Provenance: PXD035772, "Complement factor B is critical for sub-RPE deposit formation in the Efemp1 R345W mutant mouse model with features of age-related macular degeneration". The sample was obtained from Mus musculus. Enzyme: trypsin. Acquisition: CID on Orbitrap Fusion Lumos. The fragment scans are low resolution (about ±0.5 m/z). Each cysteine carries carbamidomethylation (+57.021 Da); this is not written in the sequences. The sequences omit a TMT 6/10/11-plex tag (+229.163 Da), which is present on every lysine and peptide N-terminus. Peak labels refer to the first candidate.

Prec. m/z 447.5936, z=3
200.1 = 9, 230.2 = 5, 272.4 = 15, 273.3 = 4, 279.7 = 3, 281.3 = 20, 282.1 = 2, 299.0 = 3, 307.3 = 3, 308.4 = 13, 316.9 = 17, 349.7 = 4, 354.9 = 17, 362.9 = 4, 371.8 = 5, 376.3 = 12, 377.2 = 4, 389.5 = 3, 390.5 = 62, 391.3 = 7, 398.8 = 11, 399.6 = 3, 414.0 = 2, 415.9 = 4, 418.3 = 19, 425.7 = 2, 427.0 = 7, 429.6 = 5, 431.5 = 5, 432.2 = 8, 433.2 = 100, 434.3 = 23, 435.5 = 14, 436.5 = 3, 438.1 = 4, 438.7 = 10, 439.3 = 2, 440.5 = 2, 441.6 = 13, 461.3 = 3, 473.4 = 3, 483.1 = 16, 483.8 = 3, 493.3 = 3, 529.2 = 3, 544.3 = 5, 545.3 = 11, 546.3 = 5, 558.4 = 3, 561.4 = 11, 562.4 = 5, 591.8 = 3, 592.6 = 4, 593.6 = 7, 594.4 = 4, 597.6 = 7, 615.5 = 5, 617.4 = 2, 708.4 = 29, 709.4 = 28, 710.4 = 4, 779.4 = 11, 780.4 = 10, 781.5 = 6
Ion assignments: 281.3 y3++ | 316.9 y4++ | 354.9 b4++ | 376.3 y1+ | 377.2 y1+ iso1 | 390.5 b5++ | 432.2 b2+ | 433.2 y2+ | 434.3 y2+ iso1 | 441.6 precursor-H2O+++ | 483.1 b7++ | 544.3 y3-NH3+ | 545.3 b3+ | 561.4 y3+ | 562.4 y3+ iso1 | 708.4 b4+ | 779.4 b5+
Possible peptides: {"DSLYAQGK with an M+1 precursor": "85%", "SDISFWK": "10%"}
More than one sequence is compatible with the scan.
Mods: only the fixed ones
Molecular formula: C54[13C]8H100N12[15N]2O18
Theoretical neutral mass: 1338.7549 Da
Bonds covered: 6 of 7
Order not fixed by the main ion series: D1-S2